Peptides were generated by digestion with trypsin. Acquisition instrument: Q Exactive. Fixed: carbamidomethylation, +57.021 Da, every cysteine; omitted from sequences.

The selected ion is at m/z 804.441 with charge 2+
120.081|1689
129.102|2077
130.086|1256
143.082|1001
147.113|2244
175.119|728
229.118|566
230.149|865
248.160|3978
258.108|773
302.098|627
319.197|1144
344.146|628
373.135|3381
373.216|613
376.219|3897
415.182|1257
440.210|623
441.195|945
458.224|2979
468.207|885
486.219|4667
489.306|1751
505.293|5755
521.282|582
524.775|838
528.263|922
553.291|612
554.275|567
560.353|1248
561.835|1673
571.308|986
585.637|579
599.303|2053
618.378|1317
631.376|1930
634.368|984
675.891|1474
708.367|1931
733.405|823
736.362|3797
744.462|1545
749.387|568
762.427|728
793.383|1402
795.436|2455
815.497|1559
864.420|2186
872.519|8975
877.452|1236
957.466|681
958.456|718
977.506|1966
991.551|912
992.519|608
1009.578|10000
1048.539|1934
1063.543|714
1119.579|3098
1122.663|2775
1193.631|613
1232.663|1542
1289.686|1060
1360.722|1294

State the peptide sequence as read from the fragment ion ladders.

With m/z 804.441 and charge 2+, the precursor has a neutral mass of 1606.867 Da.

Starting from water plus a proton (19.018), the y series reads from the C-terminus:
y1 147.113: +128.095 = K
y2 248.160: +101.047 = T
y3 319.197: +71.037 = A
y4 376.219: +57.022 = G
y5 489.306: +113.087 = L/I
y7 631.376: +142.070 = tentatively A + A
y8 744.462: +113.086 = L/I
y9 815.497: +71.035 = A
y10 872.519: +57.022 = G
y11 1009.578: +137.059 = H
y12 1122.663: +113.085 = L/I
Gap between the last y ion and the whole peptide (MH+): 485.21 = an open gap

Reading the b ions from the N-terminus, with a proton (1.007) as the start:
b2 143.082: +142.075 = tentatively A + A
b3 258.108: +115.026 = D
b4 373.135: +115.027 = D
b5 486.219: +113.084 = L/I
b6 599.303: +113.084 = L/I
b7 736.362: +137.059 = H
b8 793.383: +57.021 = G
b9 864.420: +71.037 = A
b10 977.506: +113.086 = L/I
b11 1048.539: +71.033 = A
b12 1119.579: +71.040 = A
b13 1232.663: +113.084 = L/I
b14 1289.686: +57.023 = G
b15 1360.722: +71.036 = A
Subtract the last b ion from the whole peptide (MH+, less water): 229.14 = a gap, perhaps K + T

Putting the steps together: <142.075>DDLLHGALAALGATK. This is not a full sequence. Any L could be I.

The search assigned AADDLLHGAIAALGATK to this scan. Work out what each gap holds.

The gap of 142.075 is AA, calculated 142.074.
The peptide's calculated mass is 1606.868 Da.

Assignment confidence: very high
Peak labels: 1009.58 [y11], 872.52 [y10], 505.29 [y11 2+], 486.22 [b5], 248.16 [y2], 376.22 [y4], 736.36 [b7], 373.14 [b4], 1119.58 [b12], 458.22 [a5], 1122.66 [y12], 795.44 [parent-H2O 2+], 147.11 [y1], 864.42 [b9], 129.10 [y1-H2O], 599.30 [b6], 977.51 [b10], 1048.54 [b11], 708.37 [a7], 631.38 [y7], 489.31 [y5], 561.84 [y12 2+], 815.50 [y9], 744.46 [y8], 1232.66 [b13], 675.89 [y14 2+], 793.38 [b8], 618.38 [y13 2+], 1360.72 [b15], 415.18 [internal ADDL], 130.09 [y1-NH3], 319.20 [y3], 1289.69 [b14], 143.08 [b2], 571.31 [a6], 468.21 [b5-H2O], 230.15 [y2-H2O], 524.78 [b11 2+], 733.41 [y15 2+], 258.11 [b3], 344.15 [internal DDL], 302.10 [internal ADD], 229.12 [internal DL]